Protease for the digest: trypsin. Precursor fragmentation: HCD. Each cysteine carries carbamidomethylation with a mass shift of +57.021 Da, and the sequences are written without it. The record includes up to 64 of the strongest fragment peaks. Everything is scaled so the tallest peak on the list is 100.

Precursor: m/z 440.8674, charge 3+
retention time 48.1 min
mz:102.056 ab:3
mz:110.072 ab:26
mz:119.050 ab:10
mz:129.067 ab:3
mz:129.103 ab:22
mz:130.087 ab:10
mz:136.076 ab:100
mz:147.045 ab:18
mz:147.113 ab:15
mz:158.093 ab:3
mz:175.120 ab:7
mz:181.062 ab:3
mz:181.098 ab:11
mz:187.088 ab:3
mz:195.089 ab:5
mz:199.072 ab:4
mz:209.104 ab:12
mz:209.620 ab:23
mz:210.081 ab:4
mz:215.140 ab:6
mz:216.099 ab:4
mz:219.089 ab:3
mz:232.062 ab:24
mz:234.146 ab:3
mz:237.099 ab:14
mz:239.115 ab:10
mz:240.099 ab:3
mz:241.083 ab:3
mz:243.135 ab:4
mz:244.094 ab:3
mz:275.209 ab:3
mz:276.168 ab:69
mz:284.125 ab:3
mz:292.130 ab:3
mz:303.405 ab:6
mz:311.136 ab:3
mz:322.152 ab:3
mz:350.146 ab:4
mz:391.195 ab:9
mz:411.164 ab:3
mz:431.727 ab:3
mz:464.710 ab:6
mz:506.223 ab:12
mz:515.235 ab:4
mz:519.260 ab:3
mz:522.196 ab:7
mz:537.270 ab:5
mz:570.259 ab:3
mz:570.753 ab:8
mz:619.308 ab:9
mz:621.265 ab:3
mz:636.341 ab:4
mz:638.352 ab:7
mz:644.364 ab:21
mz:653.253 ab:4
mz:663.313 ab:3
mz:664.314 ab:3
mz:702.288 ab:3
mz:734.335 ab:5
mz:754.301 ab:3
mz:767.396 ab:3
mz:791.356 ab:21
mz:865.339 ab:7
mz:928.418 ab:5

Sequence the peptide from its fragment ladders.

The precursor at m/z 440.8674 with charge 3+ has a neutral mass of 1319.580 Da.

The y ions, taken from the C-terminus, build up from water plus a proton (19.018):
y1 175.120: +156.102 = R
y2 276.168: +101.048 = T
y3 391.195: +115.027 = D
y4 506.223: +115.028 = D
y5 619.308: +113.085 = L/I
y6 734.335: +115.027 = D
y7 791.356: +57.021 = G
y8 928.418: +137.062 = H
Last y -> MH+ (whole peptide): 392.17 = unidentified residues

b series, read from the N-terminus, beginning at a proton (1.007):
b2 292.130: +291.123 = a gap consistent with Q + Y
b? 702.288: +410.158 = unidentified residues

b 292.130 plus y 928.418 differs from the neutral mass plus two protons by 101.05 = T

These steps get as far as [291.123]THGDLDDTR, leaving the gaps open. Leu and Ile weigh the same, so both are written L.

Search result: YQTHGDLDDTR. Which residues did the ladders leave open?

- YQ: calculated 291.122, observed 291.123
The whole peptide comes to 1319.574 Da, against 1319.580 measured.

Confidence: confident
Peak annotations: immonium H 110.072, immonium Y 136.076, y1-NH3 158.093, y1 175.120, internal HG 195.089, internal TH 239.115, y2 276.168, b2 292.130, y3 391.195, internal THGD 411.164, y8++ 464.710, y4 506.223, y9++ 515.235, y10-H2O++ 570.259, y10-NH3++ 570.753, y5 619.308, b6 702.288, y6 734.335, y7 791.356, y8 928.418